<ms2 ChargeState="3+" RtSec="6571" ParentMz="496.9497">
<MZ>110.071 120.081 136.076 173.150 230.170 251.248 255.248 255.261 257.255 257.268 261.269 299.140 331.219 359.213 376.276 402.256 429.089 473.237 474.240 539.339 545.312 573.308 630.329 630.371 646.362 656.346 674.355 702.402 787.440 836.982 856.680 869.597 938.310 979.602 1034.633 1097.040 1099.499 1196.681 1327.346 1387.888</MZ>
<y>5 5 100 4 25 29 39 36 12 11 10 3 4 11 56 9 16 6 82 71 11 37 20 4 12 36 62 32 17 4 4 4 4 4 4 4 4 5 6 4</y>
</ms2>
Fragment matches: 376.276 -> y1+ | 539.339 -> y2+ | 702.402 -> y3+ | 359.213 -> b1+ | 474.240 -> b2+ | 573.308 -> b3+ | 674.355 -> b4+ | 787.440 -> b5+ | 656.346 -> b4-H2O+ | 331.219 -> a1+ | 545.312 -> a3+ | 646.362 -> a4+ | 136.076 -> imm(Y) | 230.170 -> whole tag
Possible peptides:
  [+229.1629]-EDVTLYYK[+229.1629]: 0.99
Monoisotopic mass: 1487.8277 Da
Error: -0.3 ppm
Protein match: protein-glutamine gamma-glutamyltransferase (A0A3Q2CZ39)
Precursor neutral mass: 1487.827 Da
Order not fixed by the main ion series: none

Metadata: The origin of the sample is Cyprinodon variegatus. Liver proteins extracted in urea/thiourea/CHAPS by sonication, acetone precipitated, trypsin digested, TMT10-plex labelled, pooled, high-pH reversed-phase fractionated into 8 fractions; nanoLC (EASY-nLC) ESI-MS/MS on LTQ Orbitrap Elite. Sample details: run type: fraction series; material: liver; sex: male; TMT mix: 5 ethinyl estradiol 100 ng/L pools and 5 solvent control (DMSO) pools; time: 7 days exposure. Protease used: trypsin. The spectra were recorded on LTQ Orbitrap Elite.